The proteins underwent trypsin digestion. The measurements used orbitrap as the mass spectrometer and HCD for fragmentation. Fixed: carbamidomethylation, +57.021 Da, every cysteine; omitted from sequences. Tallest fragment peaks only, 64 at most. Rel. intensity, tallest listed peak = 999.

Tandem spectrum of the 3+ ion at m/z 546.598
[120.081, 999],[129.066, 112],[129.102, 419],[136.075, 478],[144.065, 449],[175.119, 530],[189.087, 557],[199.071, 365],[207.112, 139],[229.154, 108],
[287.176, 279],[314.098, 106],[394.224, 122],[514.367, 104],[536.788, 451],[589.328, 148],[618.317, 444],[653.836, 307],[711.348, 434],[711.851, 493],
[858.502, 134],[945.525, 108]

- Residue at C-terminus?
  It is arginine (R).

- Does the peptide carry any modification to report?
  No modification to report.

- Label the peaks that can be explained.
  175.119 y1 +R | 287.176 y4++ +RLE | 394.224 y6++ +VD | 536.788 y9++ +VAD | 618.317 y10++ +Y | 653.836 y11++ +A | 711.348 y12++ +D | 199.071 b2-H2O | 314.098 b3-H2O | 189.087 a2 | 136.075 imm Y | 711.851 y12++ isotope

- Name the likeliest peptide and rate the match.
    DTDAYVADVDRLER	0.99

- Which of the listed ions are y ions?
  y1, y4, y6, y9, y10, y11 and y12.

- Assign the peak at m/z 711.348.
  m/z 711.348 is assigned as y12++, that is, the last 12 residues (DAYVADVDRLER), charge 2+.